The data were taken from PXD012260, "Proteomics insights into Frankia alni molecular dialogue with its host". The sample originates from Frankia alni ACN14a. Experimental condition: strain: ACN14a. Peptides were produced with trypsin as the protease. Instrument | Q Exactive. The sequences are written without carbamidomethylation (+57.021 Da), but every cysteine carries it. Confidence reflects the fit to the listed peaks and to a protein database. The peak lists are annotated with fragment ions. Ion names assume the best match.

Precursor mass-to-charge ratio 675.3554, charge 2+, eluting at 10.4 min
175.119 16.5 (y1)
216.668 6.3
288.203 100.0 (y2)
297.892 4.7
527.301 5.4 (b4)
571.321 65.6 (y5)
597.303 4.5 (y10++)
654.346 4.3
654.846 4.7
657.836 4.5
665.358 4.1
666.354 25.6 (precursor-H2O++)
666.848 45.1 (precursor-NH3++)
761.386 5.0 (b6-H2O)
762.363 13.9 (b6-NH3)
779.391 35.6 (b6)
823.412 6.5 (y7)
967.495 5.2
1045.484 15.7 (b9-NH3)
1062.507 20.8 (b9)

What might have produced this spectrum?
  RVRDHDPADIR	firm

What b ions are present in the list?
b4, b6 and b9.